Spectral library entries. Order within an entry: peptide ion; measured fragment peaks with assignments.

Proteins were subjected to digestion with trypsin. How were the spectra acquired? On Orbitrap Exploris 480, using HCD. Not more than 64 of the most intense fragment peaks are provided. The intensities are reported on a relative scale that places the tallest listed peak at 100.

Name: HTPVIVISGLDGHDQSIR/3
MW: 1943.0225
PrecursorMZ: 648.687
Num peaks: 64
110.072 62 Imm-H
120.082 5
129.103 12
136.077 6
143.120 5 int(GL-CO)
166.099 12
169.135 14 int(PV-CO)
171.115 5 int(GL)
175.120 16 y1
185.166 11 int(VI-CO)
194.094 6
195.088 19 int(GH)
197.129 30 int(PV)
207.114 13
211.120 27 a2
213.161 8 int(VI)
221.106 7 b2-H2O
227.610 5
239.116 100 b2
310.213 34 int(PVI)
323.191 5
324.199 6 b6++
350.135 7
375.237 5 y3
378.195 11 y6++
381.288 7
406.707 11 y7++
409.282 26 int(PVIV)
411.255 4
435.234 4 b4
464.221 11 y8++
503.298 24 y4
520.761 5 y9++
522.366 9 int(PVIVI)
548.326 10 b5
549.274 11 y10++
590.766 8
592.786 22 y11++
593.297 8
618.328 19 y5
629.379 15 b6-H2O
636.678 11
640.338 9
642.681 54 p-H2O+++
698.871 8 y13++
738.383 6
742.459 6 b7-H2O
755.400 21 y14++
755.911 15
775.380 14
812.403 25 y7
844.459 5 y16-H2O++
853.473 37 y16++
867.925 9
904.503 7
927.432 25 y8
1040.521 8 y9
1097.547 28 y10
1180.520 6
1184.575 55 y11
1297.656 30 y12
1396.730 13 y13
1398.767 5
1509.822 7 y14
Confidence in the match: 99%

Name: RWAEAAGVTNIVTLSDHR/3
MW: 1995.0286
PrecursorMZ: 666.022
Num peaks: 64
110.072 3 Imm-H
129.103 7
136.077 4
175.120 11 y1
185.166 3
187.146 3
198.089 3 int(TN-H2O)
200.141 7
201.126 4 int(VT)
216.099 16 int(TN)
223.157 5
240.136 5
251.153 3
284.163 4
312.180 47 y2
329.184 5 int(TNI)
364.688 6 y6++
371.688 11 b7++
383.232 3
414.226 8 b3
421.221 14 b8++
427.210 5 y3
462.740 18 b9-H2O++
470.767 3 y8++
471.746 21 b9++
514.239 25 y4
519.764 9 b10-H2O++
528.767 8 b10++
543.264 5 b4
562.799 3
571.313 4
578.313 3 y10++
585.310 23 b11++
587.304 8
587.807 14
612.332 3
614.310 8 b5
627.324 25 y5
657.341 3
660.351 8 p-NH3+++
676.859 3 b13-NH3++
685.348 19 b6
710.367 4 y6-H2O
711.349 4 y6-NH3
728.373 100 y6
742.367 59 b7
804.414 11
809.436 4 y7-H2O
813.442 12 a8
827.442 87 y7
837.420 4
841.437 44 b8
877.442 3
914.482 3
924.473 13 b9-H2O
940.529 14 y8
942.481 16 b9
1028.535 3 a10
1054.572 13 y9
1056.530 57 b10
1141.612 7 a11
1155.611 7 y10
1169.612 14 b11
1268.670 4 b12
Confidence in the match: 99%

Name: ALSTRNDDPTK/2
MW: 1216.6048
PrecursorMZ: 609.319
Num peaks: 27
129.103 88 y1-H2O
129.113 10 Imm-R
130.087 8 y1-NH3
147.114 28 y1
157.135 11 a2
248.161 13 y2
316.118 12
327.202 9 y3-H2O
345.214 66 y3
346.213 8
435.203 6
460.246 9 y4
509.276 49
564.818 8
573.325 16
573.817 8
600.321 17
600.811 12
689.298 7 y6
758.376 9 b7
759.402 18
760.408 25
873.411 100 b8
888.441 17
889.454 35
1017.548 34
1018.534 13
Confidence in the match: 90%